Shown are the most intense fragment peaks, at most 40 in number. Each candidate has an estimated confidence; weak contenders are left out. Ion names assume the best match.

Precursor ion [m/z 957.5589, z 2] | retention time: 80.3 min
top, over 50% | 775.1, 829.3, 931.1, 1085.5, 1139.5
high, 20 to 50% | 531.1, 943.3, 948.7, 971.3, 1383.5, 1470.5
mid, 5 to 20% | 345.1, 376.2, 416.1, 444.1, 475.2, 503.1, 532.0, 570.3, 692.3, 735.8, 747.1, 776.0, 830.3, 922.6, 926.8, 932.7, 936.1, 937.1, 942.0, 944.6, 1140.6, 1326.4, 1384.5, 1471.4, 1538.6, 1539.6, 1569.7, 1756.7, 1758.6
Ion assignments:
345.1 b1
376.2 y1
416.1 a2
444.1 b2
475.2 y2
503.1 a3
531.1 b3
532.0 b3+i
692.3 y11^2
735.8 y12^2
747.1 a5
775.1 b5
776.0 b5+i
829.3 y6
830.3 y6+i
943.3 y7
948.7 precursor-H2O^2
971.3 b7
1085.5 b8
1139.5 y9
1140.6 y9+i
1326.4 b11
1383.5 y11
1384.5 y11+i
1470.5 y12
1471.4 y12+i
1538.6 b13
1539.6 b13+i
1569.7 y13
Interpretation: [TMT6plex]-DVSPFPVNPGSIVK[TMT6plex] - 99%
Modifications: a TMT 6/10/11-plex tag on the N-terminus and a TMT 6/10/11-plex tag on K14
Precursor mass error: +0.2 ppm
Share of listed intensity explained: 78%
Bonds covered: 9 of 13
Species: Mus musculus
Neutral mass: 1913.103 Da
Order taken from the database: P4-F5, P6-V7, P9-S11

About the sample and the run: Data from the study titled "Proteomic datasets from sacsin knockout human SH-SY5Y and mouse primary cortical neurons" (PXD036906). Sample organism: Mus musculus. Proteins were subjected to digestion with trypsin. MS/MS fragmentation: CID. Low-resolution MS/MS; allow 0.5 m/z on fragment masses.